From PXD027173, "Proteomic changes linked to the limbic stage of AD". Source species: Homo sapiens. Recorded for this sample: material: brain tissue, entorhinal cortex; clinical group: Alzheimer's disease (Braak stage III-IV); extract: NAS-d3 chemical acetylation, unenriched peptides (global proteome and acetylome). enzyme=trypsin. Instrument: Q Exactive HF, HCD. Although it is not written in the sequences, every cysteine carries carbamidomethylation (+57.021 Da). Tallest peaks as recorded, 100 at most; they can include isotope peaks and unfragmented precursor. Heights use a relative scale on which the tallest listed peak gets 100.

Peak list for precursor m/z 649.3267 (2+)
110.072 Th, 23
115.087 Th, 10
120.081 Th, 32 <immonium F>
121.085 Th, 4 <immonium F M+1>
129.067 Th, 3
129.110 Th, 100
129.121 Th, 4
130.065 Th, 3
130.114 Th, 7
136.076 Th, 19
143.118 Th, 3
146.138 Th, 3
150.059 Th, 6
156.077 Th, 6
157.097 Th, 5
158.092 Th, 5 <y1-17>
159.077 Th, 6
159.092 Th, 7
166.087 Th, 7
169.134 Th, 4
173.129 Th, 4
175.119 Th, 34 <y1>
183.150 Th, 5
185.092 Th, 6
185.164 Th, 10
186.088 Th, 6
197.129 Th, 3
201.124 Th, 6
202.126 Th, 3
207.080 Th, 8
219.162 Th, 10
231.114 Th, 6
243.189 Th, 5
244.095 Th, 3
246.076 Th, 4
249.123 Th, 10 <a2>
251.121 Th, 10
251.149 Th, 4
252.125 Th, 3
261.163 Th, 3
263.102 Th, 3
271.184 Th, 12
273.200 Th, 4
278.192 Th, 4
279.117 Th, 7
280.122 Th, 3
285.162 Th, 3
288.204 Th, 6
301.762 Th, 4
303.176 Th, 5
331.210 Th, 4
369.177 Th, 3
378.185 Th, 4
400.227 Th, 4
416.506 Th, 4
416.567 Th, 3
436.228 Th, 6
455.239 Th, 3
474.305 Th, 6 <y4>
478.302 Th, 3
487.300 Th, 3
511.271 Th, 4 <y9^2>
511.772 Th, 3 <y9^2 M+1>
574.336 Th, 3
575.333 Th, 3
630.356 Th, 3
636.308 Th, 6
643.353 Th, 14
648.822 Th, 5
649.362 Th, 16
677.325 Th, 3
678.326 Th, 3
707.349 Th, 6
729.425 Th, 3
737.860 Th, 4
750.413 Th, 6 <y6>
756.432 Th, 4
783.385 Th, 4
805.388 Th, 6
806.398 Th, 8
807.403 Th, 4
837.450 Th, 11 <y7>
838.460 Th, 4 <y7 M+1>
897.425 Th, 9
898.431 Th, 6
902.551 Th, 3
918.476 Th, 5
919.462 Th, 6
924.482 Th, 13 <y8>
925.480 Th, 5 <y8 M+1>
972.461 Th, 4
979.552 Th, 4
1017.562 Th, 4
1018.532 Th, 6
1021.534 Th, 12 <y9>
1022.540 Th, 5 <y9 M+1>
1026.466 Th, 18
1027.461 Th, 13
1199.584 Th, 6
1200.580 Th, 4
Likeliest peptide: EFPSSFESLVR 0.99
Modified residues: none
Molecular formula: C59H88N14O19
Monoisotopic mass: 1296.6350 Da
Precursor error: +2.9 ppm
Matched intensity: 21%
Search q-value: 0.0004
Species: Homo sapiens
Neutral mass: 1296.639 Da
Residues the ladder does not order: E1-F2, F6-E7, S8-V10